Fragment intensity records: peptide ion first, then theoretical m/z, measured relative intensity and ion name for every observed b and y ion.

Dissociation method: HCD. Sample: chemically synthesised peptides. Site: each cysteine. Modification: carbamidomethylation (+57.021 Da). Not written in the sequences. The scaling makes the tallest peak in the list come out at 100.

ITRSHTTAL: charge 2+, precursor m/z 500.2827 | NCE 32
132.102	27	y1
203.139	46	y2
215.139	6	b2
298.169	45	b5^2
304.187	10	y3
348.693	84	b6^2
371.240	10	b3
399.217	88	b7^2
405.234	5	y4
434.735	71	b8^2
443.741	26	y8^2
458.272	10	b4
595.331	100	b5
696.379	31	b6
785.426	11	y7
797.426	13	b7
868.464	20	b8
886.474	28	y8

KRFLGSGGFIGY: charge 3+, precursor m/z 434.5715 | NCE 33
182.081	100	y1
239.103	48	y2
285.203	1	b2
373.719	1	b7^2
402.230	13	b8^2
475.764	15	b9^2
532.306	1	b10^2
545.356	4	b4
560.817	1	b11^2
602.377	6	b5
689.409	2	b6
746.431	3	b7
803.452	34	b8
950.521	35	b9

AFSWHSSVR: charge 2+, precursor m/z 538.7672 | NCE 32
175.119	24	y1
219.113	24	b2
293.159	31	y5^2
306.145	6	b3
361.219	5	y3
386.198	17	y6^2
429.714	34	y7^2
448.251	41	y4
503.249	22	y8^2
585.310	100	y5
771.390	28	y6
858.422	49	y7

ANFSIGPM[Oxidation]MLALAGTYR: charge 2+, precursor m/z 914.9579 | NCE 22
175.119	6	y1
186.087	6	b2
420.188	8	b4
496.251	11	y4
533.272	8	b5
567.289	13	y5
620.315	8	y11^2
648.826	15	y12^2
680.373	6	y6
705.368	17	y13^2
748.884	18	y14^2
751.410	8	y7
822.418	20	y15^2
864.494	4	y8
1149.543	5	b11
1239.622	39	y11
1296.644	100	y12
1333.664	4	b13
1409.728	11	y13
1496.760	8	y14

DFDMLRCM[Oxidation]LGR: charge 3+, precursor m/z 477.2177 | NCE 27
175.119	3	y1
232.140	1	y2
263.103	12	b2
345.224	1	y3
378.130	12	b3
404.699	8	y6^2
461.241	17	y7^2
526.762	30	y8^2
584.275	100	y9^2
652.291	2	y5
657.809	3	y10^2

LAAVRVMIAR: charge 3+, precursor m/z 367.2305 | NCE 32
175.119	21	y1
185.128	7	b2
246.156	3	y2
256.166	1	b3
256.171	1	b5^2
359.240	4	y3
373.229	2	y6^2
422.763	7	y7^2
458.281	62	y8^2
490.281	11	y4
493.800	100	y9^2
511.335	1	b5
589.349	16	y5
741.444	8	b7
745.450	1	y6

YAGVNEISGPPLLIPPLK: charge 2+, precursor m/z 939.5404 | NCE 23
147.113	1	y1
292.129	3	b3
357.250	1	y3
391.198	7	b4
454.302	100	y4
505.241	3	b5
567.386	4	y5
634.283	9	b6
680.471	1	y6
744.445	2	y14^2
747.367	17	b7
793.979	1	y15^2
822.490	3	y16^2
834.399	6	b8
858.009	1	y17^2
890.607	1	y8
891.421	8	b9
987.660	18	y9
988.473	1	b10
1044.682	21	y10
1131.714	41	y11
1198.610	1	b12
1244.798	11	y12
1311.694	3	b13
1373.840	3	y13
1424.778	34	b14
1487.883	8	y14
1521.831	1	b15